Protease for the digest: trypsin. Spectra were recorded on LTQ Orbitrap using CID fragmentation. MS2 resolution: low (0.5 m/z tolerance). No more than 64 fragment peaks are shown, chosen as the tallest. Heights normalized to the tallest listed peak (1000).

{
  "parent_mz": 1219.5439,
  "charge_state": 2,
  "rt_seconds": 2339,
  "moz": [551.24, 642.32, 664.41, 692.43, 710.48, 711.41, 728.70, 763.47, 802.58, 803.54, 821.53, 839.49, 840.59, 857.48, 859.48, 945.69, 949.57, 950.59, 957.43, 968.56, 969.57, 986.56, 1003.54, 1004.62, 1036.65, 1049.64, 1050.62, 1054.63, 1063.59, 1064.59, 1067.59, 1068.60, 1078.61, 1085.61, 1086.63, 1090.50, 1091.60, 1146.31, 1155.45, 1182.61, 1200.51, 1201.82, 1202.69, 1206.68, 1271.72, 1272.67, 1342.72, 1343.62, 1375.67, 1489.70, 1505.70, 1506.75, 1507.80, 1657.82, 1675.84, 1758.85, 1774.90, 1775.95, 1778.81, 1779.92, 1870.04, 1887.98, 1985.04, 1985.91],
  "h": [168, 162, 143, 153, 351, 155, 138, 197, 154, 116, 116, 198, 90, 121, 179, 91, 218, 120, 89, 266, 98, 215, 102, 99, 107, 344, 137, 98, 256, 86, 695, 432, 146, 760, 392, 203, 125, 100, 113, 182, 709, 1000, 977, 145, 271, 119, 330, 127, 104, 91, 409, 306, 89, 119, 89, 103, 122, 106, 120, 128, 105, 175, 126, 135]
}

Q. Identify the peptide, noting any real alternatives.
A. ESNSNQC[Propionamide]VYAAHNSVVIDEC[Carbamidomethyl]K (fairly high)

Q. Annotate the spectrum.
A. {"551.24": "y4", "664.41": "y5", "763.47": "y6", "949.57": "y8", "1063.59": "y9", "1200.51": "y10", "1271.72": "y11", "1342.72": "y12", "1505.70": "y13", "1778.81": "y15", "1054.63": "y18 2+", "1375.67": "b12", "1489.70": "b13", "1675.84": "b15", "1774.90": "b16", "1887.98": "b17", "1182.61": "y10-H2O", "642.32": "b6-H2O", "1078.61": "b9-H2O", "1657.82": "b15-H2O", "1985.04": "b18-H2O", "950.59": "y8 M+1", "1064.59": "y9 M+1", "1272.67": "y11 M+1", "1343.62": "y12 M+1", "1506.75": "y13 M+1", "1775.95": "b16 M+1", "1779.92": "y15 M+1"}

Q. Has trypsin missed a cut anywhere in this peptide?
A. Missed cleavages: none.

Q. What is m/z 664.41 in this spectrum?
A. The signal at m/z 664.41 is annotated y5: the last 5 residues (IDECK), charge 1+.

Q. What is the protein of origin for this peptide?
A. Excitatory amino acid transporter 2 (Slc1a2, P43006), residues 529 to 549 (other genes whose proteins hold it: 1).